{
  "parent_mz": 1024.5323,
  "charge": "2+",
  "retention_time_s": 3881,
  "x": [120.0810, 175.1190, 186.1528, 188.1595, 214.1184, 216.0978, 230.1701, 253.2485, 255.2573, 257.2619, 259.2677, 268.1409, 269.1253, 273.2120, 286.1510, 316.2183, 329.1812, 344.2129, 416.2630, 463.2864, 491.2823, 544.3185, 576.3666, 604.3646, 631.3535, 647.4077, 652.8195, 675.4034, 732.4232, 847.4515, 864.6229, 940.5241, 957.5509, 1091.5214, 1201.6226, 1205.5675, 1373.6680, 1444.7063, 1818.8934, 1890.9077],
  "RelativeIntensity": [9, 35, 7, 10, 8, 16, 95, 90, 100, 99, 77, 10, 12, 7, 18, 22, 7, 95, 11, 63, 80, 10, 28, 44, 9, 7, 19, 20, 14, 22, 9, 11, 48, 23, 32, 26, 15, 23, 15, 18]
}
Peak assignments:
175.1190 y1 +R
416.2630 y3 +IQ
544.3185 y4 +Q
631.3535 y5 +S
957.5509 y8 +NVI
1201.6226 y10 +ED
1373.6680 y12 +GD
1444.7063 y13 +A
344.2129 b1 +(+229.16)-N
491.2823 b2 +F
604.3646 b3 +L
675.4034 b4 +A
732.4232 b5 +G
847.4515 b6 +D
1091.5214 b8 +ED
1205.5675 b9 +N
286.1510 y2-NH3
940.5241 y8-NH3
316.2183 a1
463.2864 a2
576.3666 a3
647.4077 a4
214.1184 internal NV
216.0978 internal SQ
329.1812 internal ISQ
120.0810 Imm-F
230.1701 intact tag
Possible sequences:
1) (+229.16)-NFLAGDEDNVISQIQR [high, 99%]
PTMs: a TMT 6/10/11-plex tag on the N-terminus
Calculated mass: 2047.0537 Da
Precursor mass error: -1.8 ppm
Explained intensity: 63%
Precursor neutral mass: 2047.050 Da
Order taken from the database: E7-D8, V10-I11, I14-Q15

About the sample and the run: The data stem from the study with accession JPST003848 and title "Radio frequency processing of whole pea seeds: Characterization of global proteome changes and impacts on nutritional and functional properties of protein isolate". This sample is of Lathyrus oleraceus subsp. oleraceus origin. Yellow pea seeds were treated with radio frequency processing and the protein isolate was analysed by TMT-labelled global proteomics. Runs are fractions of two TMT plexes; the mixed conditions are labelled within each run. Sample conditions: material: seed protein isolate. Enzymatic digestion was performed using trypsin. The experiment used Q Exactive as its mass spectrometer.